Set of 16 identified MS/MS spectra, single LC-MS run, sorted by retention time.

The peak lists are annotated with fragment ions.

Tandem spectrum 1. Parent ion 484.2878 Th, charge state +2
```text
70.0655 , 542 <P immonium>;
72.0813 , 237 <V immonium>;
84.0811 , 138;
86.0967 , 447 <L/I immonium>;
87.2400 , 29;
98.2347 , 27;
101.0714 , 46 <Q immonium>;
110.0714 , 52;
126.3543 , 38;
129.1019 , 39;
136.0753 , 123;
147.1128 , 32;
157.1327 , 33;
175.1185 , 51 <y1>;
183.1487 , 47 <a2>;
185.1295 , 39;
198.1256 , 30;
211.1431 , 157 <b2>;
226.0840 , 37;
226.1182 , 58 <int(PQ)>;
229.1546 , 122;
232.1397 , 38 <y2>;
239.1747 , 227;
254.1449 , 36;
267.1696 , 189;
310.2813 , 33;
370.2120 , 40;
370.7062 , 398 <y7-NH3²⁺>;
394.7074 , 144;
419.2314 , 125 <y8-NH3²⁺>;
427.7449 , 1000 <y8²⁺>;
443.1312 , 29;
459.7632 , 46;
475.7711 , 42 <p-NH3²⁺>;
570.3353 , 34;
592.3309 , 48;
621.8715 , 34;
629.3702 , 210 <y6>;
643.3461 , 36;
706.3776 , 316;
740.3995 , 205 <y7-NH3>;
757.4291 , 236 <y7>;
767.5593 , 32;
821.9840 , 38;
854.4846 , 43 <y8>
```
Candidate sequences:
  IPQGQVIGR: 0.98
Mods: none
Intensity explained: 66%
Bonds covered: 5 of 8
Organism: Synechocystis sp.

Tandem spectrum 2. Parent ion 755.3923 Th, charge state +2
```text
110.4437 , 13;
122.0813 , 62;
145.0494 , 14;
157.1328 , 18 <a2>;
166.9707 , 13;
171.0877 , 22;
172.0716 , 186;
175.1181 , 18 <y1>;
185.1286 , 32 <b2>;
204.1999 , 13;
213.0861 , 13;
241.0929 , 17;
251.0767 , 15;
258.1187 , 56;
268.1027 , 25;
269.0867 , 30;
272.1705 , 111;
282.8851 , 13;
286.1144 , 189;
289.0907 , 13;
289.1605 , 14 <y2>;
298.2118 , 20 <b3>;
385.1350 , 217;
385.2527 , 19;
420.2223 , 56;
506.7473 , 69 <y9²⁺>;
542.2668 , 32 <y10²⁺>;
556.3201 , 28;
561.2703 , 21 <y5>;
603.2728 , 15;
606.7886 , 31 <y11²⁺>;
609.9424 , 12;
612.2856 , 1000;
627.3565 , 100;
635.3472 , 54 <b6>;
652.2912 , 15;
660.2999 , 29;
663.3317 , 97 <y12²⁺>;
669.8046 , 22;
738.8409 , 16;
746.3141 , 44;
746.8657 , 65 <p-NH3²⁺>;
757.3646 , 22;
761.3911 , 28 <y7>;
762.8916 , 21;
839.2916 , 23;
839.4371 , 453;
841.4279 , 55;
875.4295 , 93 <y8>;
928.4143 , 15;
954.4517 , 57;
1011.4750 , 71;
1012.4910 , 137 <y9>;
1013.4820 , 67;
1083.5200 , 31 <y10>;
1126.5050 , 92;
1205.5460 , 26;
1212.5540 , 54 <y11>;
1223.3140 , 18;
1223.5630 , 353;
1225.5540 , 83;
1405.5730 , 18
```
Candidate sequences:
  AIIEAHNSLSNANR: 0.99
Mods: none
Intensity explained: 18%
Bonds covered: 9 of 13
Organism: Synechocystis sp.

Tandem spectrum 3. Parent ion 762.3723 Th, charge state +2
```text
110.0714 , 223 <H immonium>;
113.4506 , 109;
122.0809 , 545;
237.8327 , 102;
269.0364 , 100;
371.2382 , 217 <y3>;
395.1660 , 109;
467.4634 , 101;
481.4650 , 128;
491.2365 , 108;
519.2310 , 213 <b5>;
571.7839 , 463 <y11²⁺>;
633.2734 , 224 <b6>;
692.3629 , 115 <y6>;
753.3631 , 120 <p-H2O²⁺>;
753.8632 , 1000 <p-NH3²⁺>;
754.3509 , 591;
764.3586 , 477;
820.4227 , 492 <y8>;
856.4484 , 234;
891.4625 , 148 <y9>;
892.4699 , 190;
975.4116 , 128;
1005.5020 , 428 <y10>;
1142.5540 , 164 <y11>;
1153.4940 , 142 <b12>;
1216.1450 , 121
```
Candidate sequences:
  [Gln->pyro-Glu]-QNGVHNAGATGYPVR: 0.90
Mods: cyclisation to pyroglutamate on the N-terminus
Intensity explained: 56%
Bonds covered: 6 of 14
Organism: Synechocystis sp.

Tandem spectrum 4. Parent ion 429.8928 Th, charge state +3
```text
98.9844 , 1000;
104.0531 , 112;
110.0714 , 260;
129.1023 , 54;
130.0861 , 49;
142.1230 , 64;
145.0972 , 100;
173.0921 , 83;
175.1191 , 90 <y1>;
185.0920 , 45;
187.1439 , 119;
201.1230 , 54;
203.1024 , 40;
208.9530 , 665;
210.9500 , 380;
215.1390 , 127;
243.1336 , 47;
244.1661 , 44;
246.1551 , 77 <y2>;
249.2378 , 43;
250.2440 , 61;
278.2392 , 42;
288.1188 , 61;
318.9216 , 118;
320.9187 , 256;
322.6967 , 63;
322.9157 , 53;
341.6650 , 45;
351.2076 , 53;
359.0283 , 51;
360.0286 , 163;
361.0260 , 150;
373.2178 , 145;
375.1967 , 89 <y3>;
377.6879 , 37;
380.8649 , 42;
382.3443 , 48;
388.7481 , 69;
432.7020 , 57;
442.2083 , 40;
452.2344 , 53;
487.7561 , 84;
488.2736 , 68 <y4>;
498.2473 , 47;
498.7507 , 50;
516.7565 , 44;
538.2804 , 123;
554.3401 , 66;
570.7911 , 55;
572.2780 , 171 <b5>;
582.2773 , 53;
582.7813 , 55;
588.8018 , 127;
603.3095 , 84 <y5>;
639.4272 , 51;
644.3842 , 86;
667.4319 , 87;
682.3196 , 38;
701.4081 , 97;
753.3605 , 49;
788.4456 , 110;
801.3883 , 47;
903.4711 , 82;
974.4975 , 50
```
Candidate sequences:
  RQATDIDIEAR: 0.90
Mods: none
Intensity explained: 8%
Bonds covered: 6 of 10
Organism: Synechocystis sp.

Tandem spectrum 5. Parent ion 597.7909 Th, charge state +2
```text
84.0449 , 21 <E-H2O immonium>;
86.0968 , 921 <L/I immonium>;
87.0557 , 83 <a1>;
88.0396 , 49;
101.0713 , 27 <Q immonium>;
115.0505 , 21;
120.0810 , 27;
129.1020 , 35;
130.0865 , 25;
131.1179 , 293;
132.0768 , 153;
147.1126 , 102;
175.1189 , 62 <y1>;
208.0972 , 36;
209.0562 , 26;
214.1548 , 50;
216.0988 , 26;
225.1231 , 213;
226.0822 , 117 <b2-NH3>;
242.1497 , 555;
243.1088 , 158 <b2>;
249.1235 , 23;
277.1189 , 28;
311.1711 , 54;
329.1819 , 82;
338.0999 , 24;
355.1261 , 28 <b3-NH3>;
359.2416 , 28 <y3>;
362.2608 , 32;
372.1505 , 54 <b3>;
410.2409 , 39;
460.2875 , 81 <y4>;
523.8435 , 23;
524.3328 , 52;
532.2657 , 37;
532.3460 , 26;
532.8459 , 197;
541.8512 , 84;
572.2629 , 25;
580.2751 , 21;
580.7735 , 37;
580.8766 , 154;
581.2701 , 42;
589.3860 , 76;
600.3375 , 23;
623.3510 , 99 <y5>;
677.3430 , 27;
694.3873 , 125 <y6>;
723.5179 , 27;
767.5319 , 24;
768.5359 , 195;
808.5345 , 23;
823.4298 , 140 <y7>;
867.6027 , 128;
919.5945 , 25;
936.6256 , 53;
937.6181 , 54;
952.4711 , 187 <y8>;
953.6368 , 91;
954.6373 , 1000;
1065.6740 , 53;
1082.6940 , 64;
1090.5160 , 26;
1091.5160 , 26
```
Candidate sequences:
  NQEEAYTAIR: 0.99
Mods: none
Intensity explained: 32%
Bonds covered: 7 of 9
Organism: Synechocystis sp.

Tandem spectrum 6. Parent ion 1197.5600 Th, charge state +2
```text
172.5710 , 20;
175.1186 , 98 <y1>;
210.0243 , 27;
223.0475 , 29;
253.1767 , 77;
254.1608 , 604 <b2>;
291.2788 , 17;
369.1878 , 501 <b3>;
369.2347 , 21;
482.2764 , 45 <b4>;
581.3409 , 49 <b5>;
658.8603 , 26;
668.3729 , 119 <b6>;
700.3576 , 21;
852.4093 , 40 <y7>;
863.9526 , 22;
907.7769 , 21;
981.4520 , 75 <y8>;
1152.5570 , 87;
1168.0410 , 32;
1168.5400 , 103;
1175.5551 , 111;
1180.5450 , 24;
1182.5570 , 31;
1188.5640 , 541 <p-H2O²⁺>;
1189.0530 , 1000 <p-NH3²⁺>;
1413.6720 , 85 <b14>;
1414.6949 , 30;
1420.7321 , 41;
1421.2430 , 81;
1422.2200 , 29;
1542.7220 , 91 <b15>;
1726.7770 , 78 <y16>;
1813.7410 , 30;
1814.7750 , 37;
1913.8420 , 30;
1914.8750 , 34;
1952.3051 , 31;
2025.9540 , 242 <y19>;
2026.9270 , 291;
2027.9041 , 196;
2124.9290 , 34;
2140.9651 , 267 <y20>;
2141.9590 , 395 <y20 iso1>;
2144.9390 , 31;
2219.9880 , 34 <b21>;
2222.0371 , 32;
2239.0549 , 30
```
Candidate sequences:
  RPDIVSPGGNAYGEEMTATC[Carbamidomethyl]LR: 0.90
Mods: carbamidomethylation on C20
Intensity explained: 72%
Bonds covered: 8 of 21
Organism: Synechocystis sp.

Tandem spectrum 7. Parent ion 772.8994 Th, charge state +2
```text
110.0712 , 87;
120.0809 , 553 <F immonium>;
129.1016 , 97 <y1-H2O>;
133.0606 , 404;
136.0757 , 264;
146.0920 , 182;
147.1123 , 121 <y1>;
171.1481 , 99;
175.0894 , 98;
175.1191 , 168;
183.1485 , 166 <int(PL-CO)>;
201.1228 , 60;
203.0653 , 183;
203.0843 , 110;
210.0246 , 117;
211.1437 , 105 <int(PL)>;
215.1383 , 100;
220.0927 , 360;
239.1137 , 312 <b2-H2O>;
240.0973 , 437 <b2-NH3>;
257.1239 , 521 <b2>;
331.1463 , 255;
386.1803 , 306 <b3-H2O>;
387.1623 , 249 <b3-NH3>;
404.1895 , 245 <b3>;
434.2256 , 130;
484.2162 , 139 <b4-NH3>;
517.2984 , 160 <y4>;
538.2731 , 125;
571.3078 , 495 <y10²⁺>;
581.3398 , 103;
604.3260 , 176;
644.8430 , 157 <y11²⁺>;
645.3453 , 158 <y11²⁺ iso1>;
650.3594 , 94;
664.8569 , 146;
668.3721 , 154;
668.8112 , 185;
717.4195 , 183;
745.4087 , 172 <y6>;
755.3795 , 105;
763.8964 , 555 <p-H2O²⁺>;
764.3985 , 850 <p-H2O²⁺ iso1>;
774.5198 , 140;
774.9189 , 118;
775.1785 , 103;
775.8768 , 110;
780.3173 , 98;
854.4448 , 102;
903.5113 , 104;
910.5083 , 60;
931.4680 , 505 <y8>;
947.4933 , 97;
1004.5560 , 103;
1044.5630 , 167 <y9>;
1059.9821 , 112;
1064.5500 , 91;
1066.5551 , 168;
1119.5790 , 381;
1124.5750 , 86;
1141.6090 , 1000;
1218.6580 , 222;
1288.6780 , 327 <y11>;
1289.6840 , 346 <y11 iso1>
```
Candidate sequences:
  QQFPLGEVELQEK: 0.99
Mods: none
Intensity explained: 51%
Bonds covered: 7 of 12
Organism: Synechocystis sp.

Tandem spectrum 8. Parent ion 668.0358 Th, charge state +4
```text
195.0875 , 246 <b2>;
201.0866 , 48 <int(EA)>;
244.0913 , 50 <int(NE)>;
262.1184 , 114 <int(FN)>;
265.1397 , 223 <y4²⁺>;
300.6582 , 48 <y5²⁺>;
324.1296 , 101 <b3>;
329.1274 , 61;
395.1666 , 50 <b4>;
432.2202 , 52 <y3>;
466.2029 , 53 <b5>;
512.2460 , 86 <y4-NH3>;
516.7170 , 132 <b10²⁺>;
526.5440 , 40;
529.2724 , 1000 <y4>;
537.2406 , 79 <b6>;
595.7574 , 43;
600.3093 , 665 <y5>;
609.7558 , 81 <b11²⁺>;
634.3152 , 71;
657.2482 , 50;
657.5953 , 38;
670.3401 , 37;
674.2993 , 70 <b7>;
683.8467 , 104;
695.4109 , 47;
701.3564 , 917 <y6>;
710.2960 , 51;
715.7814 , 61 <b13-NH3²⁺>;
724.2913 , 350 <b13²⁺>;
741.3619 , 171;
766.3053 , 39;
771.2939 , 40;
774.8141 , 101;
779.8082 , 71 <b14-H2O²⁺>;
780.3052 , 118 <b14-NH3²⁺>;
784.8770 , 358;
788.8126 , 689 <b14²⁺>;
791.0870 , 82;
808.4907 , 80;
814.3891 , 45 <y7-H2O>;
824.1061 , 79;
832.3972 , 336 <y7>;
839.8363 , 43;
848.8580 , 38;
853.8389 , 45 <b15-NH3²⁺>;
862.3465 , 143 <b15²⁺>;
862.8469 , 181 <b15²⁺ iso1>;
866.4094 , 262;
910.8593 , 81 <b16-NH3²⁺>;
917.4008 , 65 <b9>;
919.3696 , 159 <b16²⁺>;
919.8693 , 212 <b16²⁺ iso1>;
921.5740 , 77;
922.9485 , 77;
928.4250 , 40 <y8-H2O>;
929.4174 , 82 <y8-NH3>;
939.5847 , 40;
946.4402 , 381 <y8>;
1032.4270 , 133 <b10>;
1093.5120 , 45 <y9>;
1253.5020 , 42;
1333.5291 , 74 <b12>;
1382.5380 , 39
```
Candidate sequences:
  GHEAAAHGWDWDNEFNMTAPQER: 0.99
Mods: none
Intensity explained: 78%
Bonds covered: 18 of 22
Organism: Synechocystis sp.

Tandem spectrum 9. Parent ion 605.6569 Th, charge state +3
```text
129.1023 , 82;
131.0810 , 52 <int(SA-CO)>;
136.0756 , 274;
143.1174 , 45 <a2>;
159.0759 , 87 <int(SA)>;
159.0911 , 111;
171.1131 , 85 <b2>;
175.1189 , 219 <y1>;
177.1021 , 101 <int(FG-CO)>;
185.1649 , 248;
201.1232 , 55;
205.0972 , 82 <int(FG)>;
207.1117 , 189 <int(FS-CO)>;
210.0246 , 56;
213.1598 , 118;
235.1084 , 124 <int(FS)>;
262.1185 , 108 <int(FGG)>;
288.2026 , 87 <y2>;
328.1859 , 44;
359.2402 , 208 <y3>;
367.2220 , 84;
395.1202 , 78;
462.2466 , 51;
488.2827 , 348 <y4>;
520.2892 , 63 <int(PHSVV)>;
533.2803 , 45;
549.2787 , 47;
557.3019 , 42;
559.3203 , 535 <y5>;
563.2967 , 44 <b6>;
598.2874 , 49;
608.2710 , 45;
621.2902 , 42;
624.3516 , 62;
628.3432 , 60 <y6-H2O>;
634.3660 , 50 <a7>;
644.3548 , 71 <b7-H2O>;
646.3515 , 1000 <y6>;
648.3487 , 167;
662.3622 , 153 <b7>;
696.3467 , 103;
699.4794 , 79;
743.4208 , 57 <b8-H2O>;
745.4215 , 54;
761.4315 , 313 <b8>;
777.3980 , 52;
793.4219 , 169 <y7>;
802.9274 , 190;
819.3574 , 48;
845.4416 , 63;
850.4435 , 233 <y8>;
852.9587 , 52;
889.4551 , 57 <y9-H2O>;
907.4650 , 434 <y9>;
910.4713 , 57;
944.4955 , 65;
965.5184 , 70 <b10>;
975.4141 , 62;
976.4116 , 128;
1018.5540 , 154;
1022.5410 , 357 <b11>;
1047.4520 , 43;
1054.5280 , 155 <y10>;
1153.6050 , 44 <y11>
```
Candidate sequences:
  IGAPHSVVFGGFSAEALR: 0.99
Mods: none
Intensity explained: 66%
Bonds covered: 13 of 17
Organism: Synechocystis sp.

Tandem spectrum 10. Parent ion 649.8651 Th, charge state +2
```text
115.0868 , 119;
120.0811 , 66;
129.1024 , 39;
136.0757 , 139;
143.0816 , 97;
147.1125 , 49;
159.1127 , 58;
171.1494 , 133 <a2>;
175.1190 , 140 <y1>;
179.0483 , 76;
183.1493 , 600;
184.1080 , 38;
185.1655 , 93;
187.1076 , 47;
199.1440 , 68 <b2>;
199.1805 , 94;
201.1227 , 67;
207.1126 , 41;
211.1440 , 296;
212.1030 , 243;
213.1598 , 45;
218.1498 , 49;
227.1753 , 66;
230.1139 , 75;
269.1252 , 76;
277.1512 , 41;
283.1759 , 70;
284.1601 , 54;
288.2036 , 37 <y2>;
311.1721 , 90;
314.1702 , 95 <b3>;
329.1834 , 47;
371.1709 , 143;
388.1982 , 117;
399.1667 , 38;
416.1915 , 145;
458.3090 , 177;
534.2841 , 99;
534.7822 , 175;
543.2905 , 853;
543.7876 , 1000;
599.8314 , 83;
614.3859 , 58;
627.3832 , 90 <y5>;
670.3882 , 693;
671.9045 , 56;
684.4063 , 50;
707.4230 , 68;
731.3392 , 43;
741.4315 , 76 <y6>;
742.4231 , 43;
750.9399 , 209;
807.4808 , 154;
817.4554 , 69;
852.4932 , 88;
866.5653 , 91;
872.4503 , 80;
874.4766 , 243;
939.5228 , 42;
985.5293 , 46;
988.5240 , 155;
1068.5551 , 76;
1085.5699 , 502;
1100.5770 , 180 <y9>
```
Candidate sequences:
  VVDLMNPEILR: 0.90
Mods: none
Intensity explained: 9%
Bonds covered: 6 of 10
Organism: Synechocystis sp.

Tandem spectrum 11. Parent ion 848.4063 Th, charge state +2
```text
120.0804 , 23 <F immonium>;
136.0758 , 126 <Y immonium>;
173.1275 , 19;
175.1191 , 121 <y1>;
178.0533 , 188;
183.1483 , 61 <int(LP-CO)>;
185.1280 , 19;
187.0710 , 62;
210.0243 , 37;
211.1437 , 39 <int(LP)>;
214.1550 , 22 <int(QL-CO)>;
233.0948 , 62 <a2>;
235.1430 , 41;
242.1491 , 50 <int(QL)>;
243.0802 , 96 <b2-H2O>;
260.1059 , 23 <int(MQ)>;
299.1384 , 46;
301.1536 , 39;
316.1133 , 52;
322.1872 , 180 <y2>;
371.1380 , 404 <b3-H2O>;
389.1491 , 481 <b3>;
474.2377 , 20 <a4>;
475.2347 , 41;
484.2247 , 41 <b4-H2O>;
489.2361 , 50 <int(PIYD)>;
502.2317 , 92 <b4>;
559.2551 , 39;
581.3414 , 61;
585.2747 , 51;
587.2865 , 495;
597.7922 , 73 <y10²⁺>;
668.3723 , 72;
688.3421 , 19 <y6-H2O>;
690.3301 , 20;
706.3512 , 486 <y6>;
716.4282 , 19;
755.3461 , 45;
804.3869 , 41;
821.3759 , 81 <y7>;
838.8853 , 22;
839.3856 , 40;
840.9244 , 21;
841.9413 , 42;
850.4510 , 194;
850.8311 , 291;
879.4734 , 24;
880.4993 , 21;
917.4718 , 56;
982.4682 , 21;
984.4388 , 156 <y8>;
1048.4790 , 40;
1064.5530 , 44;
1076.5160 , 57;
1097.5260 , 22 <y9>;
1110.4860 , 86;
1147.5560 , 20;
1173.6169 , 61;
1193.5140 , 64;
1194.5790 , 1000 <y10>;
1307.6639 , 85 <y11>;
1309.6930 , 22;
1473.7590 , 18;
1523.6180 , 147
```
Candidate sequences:
  EMQLPIYDPATDFR: 0.99
Mods: none
Intensity explained: 59%
Bonds covered: 8 of 13
Organism: Synechocystis sp.

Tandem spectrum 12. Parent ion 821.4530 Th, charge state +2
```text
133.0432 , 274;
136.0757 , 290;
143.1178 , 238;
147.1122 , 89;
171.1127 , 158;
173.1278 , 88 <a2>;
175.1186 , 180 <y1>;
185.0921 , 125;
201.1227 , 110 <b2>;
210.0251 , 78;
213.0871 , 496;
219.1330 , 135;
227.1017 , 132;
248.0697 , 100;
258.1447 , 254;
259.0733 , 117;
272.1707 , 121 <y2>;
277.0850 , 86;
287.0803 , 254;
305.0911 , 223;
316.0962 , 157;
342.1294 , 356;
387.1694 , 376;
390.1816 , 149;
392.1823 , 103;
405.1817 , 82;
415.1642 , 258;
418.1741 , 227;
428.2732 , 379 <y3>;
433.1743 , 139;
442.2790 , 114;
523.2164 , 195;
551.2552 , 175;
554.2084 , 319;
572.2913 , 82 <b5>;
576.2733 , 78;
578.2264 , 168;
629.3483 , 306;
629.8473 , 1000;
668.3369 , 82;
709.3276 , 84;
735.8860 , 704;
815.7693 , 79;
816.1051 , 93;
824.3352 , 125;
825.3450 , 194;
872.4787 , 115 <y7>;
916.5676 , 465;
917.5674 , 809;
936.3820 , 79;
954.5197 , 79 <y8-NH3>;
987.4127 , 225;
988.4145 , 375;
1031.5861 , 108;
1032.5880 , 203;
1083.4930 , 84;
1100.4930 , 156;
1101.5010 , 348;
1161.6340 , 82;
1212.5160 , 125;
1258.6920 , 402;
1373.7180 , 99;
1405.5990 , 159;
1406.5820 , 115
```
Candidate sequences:
  SIEELVVVVMDRPR: 0.90
Mods: none
Intensity explained: 8%
Bonds covered: 6 of 13
Organism: Synechocystis sp.

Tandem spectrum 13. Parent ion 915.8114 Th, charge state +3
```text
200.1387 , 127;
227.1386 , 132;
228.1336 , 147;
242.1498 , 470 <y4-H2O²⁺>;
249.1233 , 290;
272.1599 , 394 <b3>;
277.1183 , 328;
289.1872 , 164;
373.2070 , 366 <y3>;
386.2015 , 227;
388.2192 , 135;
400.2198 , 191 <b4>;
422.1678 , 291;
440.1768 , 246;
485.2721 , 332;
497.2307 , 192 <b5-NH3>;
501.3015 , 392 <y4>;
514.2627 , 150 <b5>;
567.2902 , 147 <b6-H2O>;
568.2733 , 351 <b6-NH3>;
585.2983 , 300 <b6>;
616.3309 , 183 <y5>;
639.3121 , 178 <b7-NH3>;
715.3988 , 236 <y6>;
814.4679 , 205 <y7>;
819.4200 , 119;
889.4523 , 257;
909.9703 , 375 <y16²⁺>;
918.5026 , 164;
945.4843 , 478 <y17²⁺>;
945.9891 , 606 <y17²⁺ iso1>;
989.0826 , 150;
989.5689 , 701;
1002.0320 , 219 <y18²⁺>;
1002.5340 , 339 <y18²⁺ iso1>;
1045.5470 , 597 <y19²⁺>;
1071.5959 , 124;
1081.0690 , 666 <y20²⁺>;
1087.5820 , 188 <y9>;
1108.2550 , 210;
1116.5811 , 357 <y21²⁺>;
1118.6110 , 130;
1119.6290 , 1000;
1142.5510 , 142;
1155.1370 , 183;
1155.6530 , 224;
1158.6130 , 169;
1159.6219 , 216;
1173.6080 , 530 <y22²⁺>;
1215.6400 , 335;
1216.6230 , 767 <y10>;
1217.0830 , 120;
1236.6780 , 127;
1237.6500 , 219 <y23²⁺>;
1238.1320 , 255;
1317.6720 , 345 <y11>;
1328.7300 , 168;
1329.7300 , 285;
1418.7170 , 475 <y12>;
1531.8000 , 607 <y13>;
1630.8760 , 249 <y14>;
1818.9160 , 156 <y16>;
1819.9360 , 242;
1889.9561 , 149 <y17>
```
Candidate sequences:
  SALQNAASIAGMVLTTEC[Carbamidomethyl]IVVDKPEK: 0.99
Mods: carbamidomethylation on C18
Intensity explained: 59%
Bonds covered: 19 of 25
Organism: Synechocystis sp.

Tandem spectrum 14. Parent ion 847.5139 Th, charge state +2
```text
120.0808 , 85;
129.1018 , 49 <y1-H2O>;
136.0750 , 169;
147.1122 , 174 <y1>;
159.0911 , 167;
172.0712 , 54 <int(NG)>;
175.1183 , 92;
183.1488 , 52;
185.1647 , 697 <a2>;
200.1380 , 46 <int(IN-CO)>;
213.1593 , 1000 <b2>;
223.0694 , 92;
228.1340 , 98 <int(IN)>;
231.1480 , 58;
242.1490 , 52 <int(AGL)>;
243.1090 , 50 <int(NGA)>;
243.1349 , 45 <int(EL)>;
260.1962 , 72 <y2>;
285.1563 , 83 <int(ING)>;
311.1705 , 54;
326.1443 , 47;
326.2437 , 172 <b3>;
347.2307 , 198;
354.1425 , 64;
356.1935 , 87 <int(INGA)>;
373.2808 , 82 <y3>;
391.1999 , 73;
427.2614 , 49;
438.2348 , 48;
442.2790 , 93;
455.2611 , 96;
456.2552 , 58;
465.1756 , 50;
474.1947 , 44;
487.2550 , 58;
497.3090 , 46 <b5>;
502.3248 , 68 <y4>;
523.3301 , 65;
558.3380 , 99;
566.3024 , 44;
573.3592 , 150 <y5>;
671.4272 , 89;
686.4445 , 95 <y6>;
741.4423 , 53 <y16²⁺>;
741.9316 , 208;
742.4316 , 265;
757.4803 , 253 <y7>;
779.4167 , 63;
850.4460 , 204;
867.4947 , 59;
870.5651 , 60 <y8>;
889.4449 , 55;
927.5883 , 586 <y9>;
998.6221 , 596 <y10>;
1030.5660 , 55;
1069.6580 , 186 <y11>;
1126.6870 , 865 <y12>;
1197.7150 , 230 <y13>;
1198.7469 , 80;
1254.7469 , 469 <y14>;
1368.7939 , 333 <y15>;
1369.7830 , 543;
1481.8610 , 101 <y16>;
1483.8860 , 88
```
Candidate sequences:
  IVINGAGAAGLAIAELLK: 0.99
Mods: none
Intensity explained: 66%
Bonds covered: 16 of 17
Organism: Synechocystis sp.

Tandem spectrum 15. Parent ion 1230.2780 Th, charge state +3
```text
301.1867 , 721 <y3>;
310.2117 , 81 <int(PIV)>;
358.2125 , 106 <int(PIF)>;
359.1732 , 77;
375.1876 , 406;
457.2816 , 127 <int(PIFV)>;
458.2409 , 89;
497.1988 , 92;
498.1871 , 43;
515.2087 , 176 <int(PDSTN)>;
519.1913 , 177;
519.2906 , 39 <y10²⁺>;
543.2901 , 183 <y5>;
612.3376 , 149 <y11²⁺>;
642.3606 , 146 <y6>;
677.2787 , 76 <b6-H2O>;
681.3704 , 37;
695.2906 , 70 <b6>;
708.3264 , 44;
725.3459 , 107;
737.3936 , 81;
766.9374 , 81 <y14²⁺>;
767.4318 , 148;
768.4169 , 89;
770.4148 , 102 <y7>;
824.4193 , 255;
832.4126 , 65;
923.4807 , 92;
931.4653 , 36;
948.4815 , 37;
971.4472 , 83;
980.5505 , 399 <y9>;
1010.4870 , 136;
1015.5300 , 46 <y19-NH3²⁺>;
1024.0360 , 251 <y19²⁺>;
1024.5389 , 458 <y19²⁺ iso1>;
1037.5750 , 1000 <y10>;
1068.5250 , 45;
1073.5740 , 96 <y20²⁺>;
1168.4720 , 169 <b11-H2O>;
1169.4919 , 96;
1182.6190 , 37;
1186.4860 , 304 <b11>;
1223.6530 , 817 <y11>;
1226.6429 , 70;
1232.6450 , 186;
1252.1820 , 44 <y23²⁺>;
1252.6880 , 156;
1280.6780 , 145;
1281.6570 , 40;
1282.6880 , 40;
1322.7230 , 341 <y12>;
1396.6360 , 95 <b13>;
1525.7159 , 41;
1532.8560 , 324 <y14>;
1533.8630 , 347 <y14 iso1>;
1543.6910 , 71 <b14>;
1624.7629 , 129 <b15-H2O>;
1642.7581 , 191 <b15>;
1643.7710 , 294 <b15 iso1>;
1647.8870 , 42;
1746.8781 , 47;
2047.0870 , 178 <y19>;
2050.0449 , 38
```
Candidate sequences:
  YSDDTIFESGAPIFVPDSTNPIVWGPLQVNQPGK: 0.90
Mods: none
Intensity explained: 71%
Bonds covered: 14 of 33
Organism: Synechocystis sp.

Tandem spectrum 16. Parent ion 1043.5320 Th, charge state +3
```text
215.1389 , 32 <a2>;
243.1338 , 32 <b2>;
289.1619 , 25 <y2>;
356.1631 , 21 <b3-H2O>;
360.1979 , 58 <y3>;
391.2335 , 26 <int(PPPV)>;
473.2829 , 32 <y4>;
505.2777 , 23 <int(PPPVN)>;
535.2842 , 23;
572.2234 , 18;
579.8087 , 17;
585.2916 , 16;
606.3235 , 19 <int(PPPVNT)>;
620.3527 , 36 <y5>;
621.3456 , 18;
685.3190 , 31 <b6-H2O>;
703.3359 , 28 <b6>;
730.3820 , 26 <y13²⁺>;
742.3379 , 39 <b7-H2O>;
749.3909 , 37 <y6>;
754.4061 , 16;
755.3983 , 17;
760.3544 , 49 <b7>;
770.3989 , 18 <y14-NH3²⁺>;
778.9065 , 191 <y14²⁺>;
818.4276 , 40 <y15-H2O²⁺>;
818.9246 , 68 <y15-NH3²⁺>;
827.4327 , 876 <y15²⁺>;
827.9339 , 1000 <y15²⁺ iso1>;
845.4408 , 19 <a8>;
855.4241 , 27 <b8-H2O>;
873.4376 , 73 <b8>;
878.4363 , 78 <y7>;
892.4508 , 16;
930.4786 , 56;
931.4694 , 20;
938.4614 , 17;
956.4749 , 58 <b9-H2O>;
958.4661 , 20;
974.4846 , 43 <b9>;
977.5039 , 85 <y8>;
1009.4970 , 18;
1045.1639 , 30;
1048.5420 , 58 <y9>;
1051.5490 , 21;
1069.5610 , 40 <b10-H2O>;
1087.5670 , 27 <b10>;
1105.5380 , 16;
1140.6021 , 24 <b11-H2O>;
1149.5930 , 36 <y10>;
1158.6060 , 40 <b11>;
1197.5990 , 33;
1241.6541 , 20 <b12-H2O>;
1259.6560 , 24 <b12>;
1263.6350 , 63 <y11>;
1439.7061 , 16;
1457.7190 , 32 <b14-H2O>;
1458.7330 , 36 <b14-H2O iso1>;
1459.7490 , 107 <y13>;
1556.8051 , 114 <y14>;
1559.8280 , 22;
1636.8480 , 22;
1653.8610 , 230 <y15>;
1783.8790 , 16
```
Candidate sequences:
  ELMTDLGITLATSEPPPVNTAVEEFIANR: 0.99
Mods: none
Intensity explained: 90%
Bonds covered: 21 of 28
Organism: Synechocystis sp.

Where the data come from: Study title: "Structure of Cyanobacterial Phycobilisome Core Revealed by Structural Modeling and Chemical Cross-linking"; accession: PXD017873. The origin of the sample is Synechocystis sp. PCC 6803 substr. GT-S. Recorded for this sample: treatment: BS3 chemical cross-linking. Cleaved with trypsin. The instrument in this experiment was Q Exactive HF.